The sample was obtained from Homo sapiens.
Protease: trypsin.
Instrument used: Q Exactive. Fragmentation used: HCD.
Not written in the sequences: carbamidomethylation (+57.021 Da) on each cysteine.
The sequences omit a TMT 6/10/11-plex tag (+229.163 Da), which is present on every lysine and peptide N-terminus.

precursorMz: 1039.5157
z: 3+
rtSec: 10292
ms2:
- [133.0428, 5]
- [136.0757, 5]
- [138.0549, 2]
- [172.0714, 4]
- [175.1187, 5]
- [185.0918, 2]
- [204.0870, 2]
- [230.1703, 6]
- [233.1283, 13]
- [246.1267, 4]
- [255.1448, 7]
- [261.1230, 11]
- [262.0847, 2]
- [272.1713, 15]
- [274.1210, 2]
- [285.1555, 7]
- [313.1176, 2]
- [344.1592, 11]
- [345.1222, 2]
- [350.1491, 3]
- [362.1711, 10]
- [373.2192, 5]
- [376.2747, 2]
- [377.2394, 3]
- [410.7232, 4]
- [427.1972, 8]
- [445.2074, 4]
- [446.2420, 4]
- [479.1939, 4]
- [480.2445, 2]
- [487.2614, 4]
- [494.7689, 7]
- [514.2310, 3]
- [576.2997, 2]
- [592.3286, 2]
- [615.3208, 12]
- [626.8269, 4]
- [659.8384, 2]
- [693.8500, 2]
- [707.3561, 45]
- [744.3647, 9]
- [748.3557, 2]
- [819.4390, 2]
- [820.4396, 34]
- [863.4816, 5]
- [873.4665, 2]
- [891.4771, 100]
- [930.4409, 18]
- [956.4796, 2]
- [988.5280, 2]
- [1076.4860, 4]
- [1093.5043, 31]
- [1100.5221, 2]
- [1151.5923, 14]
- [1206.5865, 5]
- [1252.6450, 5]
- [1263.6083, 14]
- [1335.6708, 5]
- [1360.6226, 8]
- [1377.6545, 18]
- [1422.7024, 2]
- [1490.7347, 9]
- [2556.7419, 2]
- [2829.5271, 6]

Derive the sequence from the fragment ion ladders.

The 3+ precursor ion, m/z 1039.5157, has neutral mass 3115.525 Da.

In the y series, reading runs from the C-terminus and begins at water plus a proton (19.018):
y1 175.1187: +156.1009 = R
y2 272.1713: +97.0526 = P
y3 373.2192: +101.0479 = T
y4 487.2614: +114.0422 = N
y5 615.3208: +128.0594 = Q
y6 744.3647: +129.0439 = E
y7 930.4409: +186.0762 = W
y8 1093.5043: +163.0634 = Y
y9 1206.5865: +113.0822 = L/I
y10 1263.6083: +57.0218 = G
y11 1377.6545: +114.0462 = N
y12 1490.7347: +113.0802 = L/I
Difference between MH+ and the last y ion: 1625.80 = an unresolved gap

For the b series, read from the N-terminus and start from a proton (1.007):
b1 377.2394: +376.2321 = F with the terminal +229.16
b3 592.3286: +215.0892 = a gap that fits N + T, or Q + S (order open)
b4 707.3561: +115.0275 = D
b5 820.4396: +113.0835 = L/I
b6 891.4771: +71.0375 = A
b7 988.5280: +97.0509 = P
b8 1151.5923: +163.0643 = Y
b9 1252.6450: +101.0527 = T

b 1252.6450 plus y 1490.7347 differs from the neutral mass plus two protons by 374.16 = an unresolved gap

So far the sequence reads F<215.0892>DLAPYT<374.16>LNGLYWEQNTPR, with masses in place of the unread parts. Each L may be isoleucine.

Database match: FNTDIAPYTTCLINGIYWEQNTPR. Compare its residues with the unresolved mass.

- NT: calculated 215.091, observed 215.0892
- TC(cam)L: calculated 374.162, observed 374.16
Peptide mass: 3115.528 Da (calculated).

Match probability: 0.99
Ion assignments:
133.0428	imm C(cam)
136.0757	imm Y
172.0714	NG internal
175.1187	y1
230.1703	tag ion
233.1283	PY-CO internal
246.1267	CL-CO internal
255.1448	y2-NH3
261.1230	PY internal
262.0847	TC internal
272.1713	y2
274.1210	CL internal
285.1555	ING internal
344.1592	PYT-H2O internal
350.1491	YW internal
362.1711	PYT internal
373.2192	y3
377.2394	b1
479.1939	YWE internal
487.2614	y4
592.3286	b3
615.3208	y5
707.3561	b4
744.3647	y6
820.4396	b5
863.4816	a6
873.4665	b6-H2O
891.4771	b6
930.4409	y7
988.5280	b7
1076.4860	y8-NH3
1093.5043	y8
1151.5923	b8
1206.5865	y9
1252.6450	b9
1263.6083	y10
1335.6708	b10-H2O
1360.6226	y11-NH3
1377.6545	y11
1490.7347	y12